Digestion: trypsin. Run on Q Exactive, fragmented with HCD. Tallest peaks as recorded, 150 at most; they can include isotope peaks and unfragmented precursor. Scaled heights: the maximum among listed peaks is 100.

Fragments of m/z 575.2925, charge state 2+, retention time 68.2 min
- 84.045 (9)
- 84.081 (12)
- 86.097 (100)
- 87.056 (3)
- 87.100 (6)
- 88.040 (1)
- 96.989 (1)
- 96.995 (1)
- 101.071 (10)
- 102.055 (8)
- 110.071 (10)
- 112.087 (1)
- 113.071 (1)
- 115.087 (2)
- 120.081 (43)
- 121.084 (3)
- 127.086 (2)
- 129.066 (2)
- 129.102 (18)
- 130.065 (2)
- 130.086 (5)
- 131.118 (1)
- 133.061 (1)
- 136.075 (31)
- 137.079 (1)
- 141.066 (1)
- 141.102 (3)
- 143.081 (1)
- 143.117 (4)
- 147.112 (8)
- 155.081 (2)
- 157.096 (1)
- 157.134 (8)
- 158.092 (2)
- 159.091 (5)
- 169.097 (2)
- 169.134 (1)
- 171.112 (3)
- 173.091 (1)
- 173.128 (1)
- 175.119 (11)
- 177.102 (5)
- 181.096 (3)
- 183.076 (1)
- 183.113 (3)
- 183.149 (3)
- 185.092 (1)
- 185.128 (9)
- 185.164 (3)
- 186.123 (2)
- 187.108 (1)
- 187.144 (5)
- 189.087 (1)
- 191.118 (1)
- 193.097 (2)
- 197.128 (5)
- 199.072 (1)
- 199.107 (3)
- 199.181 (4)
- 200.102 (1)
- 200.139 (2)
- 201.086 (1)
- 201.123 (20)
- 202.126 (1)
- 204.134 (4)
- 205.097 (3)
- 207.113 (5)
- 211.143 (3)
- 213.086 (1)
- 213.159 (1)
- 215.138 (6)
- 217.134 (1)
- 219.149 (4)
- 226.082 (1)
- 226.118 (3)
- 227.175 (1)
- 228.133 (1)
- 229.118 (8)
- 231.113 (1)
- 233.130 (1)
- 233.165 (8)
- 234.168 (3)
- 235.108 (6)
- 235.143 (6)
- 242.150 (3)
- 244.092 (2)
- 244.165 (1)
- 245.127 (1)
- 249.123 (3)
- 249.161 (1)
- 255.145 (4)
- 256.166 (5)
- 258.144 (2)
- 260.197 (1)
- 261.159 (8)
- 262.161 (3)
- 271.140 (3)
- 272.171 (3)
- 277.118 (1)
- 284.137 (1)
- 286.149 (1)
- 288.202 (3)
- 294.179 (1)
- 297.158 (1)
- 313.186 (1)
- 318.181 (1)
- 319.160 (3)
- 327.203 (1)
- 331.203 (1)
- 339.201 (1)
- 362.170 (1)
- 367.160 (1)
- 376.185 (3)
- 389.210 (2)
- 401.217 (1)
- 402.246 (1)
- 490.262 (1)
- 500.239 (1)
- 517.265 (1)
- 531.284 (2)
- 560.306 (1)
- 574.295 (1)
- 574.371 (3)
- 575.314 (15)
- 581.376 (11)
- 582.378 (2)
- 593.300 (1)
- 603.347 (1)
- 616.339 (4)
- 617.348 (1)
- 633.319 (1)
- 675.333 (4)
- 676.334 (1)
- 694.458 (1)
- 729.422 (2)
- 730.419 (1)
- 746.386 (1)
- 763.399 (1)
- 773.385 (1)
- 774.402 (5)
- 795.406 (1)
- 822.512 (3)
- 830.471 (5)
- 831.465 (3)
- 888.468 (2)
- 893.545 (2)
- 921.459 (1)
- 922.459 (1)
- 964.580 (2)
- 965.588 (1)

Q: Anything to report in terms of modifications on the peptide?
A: No, none to report.

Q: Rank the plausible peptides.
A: DLFVDIQDGK [firm]

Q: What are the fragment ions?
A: 84.045 imm. Q-NH3, 84.081 imm. K-NH3, 86.097 imm. L/I, 87.100 imm. L/I iso1, 88.040 a1, 101.071 imm. Q, 120.081 imm. F, 121.084 imm. F iso1, 129.102 y1-H2O, 130.086 y1-NH3, 147.112 y1, 186.123 y2-H2O, 187.108 y2-NH3, 201.123 a2, 202.126 a2 iso1, 204.134 y2, 229.118 b2, 319.160 y3, 362.170 internal FVD, 376.185 b3, 560.306 y5, 675.333 y6, 676.334 y6 iso1, 774.402 y7, 921.459 y8, 922.459 y8 iso1

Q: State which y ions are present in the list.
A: y1, y2, y3, y5, y6, y7 and y8.

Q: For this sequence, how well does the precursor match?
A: theoretical_mz=575.2930; error=-0.8 ppm.

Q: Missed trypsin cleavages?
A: None were missed.

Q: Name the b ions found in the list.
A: b2 and b3.